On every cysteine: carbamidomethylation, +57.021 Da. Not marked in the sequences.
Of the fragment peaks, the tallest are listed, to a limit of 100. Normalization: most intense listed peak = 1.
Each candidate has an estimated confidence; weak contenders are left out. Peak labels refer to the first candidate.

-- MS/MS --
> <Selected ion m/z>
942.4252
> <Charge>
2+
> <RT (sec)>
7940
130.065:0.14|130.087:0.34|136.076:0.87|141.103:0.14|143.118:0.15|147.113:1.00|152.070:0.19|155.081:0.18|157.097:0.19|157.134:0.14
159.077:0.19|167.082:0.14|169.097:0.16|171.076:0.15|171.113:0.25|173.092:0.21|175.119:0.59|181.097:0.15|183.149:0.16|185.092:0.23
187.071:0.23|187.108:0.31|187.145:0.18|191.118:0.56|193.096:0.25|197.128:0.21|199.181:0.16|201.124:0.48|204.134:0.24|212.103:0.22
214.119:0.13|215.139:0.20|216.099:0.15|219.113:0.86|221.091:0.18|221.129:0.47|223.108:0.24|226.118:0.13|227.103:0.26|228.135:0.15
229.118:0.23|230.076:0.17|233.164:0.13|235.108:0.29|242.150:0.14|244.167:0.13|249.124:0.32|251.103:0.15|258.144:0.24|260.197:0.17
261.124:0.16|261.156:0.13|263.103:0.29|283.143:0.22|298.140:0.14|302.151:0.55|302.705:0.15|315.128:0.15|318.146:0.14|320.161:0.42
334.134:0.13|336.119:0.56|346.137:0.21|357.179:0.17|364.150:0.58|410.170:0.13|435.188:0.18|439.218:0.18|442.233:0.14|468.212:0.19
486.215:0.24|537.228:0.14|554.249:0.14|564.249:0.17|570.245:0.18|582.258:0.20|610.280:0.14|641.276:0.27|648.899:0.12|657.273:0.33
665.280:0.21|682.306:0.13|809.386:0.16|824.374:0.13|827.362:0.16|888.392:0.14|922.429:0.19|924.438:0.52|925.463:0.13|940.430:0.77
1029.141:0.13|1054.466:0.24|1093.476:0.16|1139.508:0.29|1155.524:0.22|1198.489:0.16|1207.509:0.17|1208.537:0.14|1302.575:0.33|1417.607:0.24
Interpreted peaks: 147.113 -> y1+ | 439.218 -> y3+ | 554.249 -> y4+ | 641.276 -> y5+ | 940.430 -> y8+ | 1054.466 -> y9+ | 1155.524 -> y10+ | 1302.575 -> y11+ | 1417.607 -> y12+ | 219.113 -> b2+ | 320.161 -> b3+ | 582.258 -> b5+ | 130.087 -> y1-NH3+ | 258.144 -> y2-H2O+ | 537.228 -> y4-NH3+ | 922.429 -> y8-H2O+ | 824.374 -> y14-H2O++ | 302.151 -> b3-H2O+ | 564.249 -> b5-H2O+ | 191.118 -> a2+ | 315.128 -> internal-NP[Oxidation]S | 346.137 -> internal-TFD-H2O | 364.150 -> internal-TFD | 410.170 -> internal-FDF | 435.188 -> internal-ATFD | 665.280 -> internal-P[Oxidation]SVSDY | 136.076 -> imm. Y
Leading candidate: FATFDFTNP[Oxidation]SVSDYEK [65%]

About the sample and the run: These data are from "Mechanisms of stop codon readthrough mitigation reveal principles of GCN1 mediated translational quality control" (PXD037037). Species listed for the study: Caenorhabditis elegans and Homo sapiens. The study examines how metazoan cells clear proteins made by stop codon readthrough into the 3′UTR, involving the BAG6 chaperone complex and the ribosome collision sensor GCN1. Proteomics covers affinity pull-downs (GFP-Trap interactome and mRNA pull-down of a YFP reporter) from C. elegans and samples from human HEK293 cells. Proteins were cut into peptides with trypsin. Measured on Q Exactive HF (HCD).